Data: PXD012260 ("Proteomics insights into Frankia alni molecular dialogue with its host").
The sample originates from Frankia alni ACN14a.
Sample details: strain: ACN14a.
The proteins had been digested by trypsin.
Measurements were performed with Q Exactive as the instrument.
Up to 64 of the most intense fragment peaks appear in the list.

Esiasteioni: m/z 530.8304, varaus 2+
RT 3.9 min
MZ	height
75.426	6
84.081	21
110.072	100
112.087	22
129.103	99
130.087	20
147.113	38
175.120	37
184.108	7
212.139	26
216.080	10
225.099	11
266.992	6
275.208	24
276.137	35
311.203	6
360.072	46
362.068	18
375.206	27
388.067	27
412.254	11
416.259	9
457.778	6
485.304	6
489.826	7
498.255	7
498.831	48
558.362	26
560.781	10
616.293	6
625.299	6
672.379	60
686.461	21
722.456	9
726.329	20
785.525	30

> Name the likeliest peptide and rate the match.
  M[Oxidation]KVKPSVKK: 99%

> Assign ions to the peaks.
| m/z | ion |
|---|---|
| 84.08 | imm(K-NH3) |
| 129.10 | y1-H2O |
| 130.09 | y1-NH3 |
| 147.11 | y1 |
| 212.14 | b2-CH4SO |
| 275.21 | y2 |
| 276.14 | b2 |
| 375.21 | b3 |
| 412.25 | VKPS internal |
| 457.78 | b8²⁺ |
| 498.83 | p-CH4SO²⁺ |
| 558.36 | y5 |
| 686.46 | y6 |
| 722.46 | b7-CH4SO |
| 785.53 | y7 |

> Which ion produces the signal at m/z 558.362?
What appears at m/z 558.362 is y5, namely the last 5 residues (PSVKK), charge 1+.

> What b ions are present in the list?
b2, b3 and b8.

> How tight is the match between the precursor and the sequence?
We calculate m/z 530.8310, so the error is -1.1 ppm.